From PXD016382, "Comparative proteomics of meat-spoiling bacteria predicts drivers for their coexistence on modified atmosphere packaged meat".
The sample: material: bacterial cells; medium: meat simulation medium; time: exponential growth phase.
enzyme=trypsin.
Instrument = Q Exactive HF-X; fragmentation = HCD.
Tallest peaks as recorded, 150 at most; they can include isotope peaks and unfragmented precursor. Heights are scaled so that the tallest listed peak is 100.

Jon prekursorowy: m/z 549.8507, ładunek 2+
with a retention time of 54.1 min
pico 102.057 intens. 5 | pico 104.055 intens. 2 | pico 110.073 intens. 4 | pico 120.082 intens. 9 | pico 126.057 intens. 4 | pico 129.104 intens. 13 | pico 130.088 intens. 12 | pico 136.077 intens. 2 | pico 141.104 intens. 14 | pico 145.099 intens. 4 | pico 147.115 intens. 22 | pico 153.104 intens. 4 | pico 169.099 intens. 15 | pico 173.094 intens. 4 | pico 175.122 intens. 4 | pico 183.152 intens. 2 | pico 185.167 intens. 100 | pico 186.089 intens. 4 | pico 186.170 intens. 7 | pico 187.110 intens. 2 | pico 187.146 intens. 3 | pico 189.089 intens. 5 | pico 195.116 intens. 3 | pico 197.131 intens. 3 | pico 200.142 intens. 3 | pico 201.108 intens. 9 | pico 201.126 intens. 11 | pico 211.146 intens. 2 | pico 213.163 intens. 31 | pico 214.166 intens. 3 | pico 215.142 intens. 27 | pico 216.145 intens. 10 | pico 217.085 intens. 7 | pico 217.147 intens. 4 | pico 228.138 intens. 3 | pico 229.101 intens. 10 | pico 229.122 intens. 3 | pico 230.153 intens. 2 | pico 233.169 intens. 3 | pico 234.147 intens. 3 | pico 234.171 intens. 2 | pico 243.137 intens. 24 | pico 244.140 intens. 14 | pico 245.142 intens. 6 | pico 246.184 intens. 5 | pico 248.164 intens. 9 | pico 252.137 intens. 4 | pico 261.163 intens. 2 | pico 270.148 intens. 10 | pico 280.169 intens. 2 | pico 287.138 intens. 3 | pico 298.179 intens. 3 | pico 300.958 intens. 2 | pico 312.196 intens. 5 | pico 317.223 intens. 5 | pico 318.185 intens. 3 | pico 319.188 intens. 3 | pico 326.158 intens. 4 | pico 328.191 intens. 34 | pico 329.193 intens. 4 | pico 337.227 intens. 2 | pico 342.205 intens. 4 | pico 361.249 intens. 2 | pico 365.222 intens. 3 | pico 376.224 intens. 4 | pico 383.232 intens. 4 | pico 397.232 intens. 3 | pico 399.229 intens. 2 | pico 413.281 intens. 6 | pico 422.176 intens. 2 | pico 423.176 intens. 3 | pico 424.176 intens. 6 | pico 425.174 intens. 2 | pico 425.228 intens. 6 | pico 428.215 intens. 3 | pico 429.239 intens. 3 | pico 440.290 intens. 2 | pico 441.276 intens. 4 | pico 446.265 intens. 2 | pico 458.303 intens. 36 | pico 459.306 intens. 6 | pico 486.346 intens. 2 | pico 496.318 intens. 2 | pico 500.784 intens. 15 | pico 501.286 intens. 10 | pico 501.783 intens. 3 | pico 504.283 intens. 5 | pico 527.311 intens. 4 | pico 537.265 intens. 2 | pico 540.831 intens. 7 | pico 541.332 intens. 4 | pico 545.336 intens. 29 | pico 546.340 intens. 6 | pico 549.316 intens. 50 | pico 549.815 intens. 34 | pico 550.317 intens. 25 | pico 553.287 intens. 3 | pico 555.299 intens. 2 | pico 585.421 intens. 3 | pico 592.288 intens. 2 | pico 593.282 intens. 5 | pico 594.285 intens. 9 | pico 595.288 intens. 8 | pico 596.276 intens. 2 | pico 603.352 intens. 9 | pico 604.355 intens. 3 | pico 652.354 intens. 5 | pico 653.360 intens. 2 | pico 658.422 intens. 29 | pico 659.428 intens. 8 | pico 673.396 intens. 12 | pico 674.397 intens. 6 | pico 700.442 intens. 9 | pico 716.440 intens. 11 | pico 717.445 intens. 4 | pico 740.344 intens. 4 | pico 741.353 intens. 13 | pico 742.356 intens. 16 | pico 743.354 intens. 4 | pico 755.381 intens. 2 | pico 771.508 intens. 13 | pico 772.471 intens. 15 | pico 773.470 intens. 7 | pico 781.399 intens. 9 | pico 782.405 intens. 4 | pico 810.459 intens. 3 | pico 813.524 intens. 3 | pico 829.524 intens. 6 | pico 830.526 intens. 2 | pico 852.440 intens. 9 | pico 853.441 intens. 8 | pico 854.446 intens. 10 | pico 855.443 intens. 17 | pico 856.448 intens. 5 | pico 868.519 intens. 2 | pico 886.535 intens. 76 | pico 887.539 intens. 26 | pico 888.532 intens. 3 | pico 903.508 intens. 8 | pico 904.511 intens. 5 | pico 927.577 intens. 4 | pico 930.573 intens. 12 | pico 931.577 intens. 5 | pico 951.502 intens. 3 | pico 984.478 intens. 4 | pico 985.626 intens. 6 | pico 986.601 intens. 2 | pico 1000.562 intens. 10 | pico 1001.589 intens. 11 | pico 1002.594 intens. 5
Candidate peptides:
#1 LVDIISPLTK, probability 0.99
Modified residues: none
Theoretical neutral mass: 1097.6696 Da
Precursor error: +15.7 ppm
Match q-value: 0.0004
Neutral mass: 1097.687 Da
Fragment assignments: 129.104: y(1)-H2O; 130.088: y(1)-NH3; 147.115: y(1); 183.152: internal-PL-CO; 185.167: a(2); 186.170: a(2) iso1; 187.146: internal-LT-CO; 197.131: internal-LT-H2O; 201.126: internal-IS; 211.146: internal-PL; 213.163: b(2); 214.166: b(2) iso1; 215.142: internal-LT; 216.145: internal-LT iso1; 229.122: internal-DI; 230.153: y(2)-H2O; 248.164: y(2); 280.169: internal-ISP-H2O; 298.179: internal-ISP; 312.196: internal-PLT; 328.191: b(3); 329.193: b(3) iso1; 342.205: internal-DII; 361.249: y(3); 399.229: internal-SPLT; 413.281: a(4); 429.239: internal-DIIS; 440.290: y(4)-H2O; 441.276: b(4); 458.303: y(4); 459.306: y(4) iso1; 545.336: y(5); 546.340: y(5) iso1; 658.422: y(6); 659.428: y(6) iso1; 771.508: y(7); 868.519: y(8)-H2O; 886.535: y(8); 887.539: y(8) iso1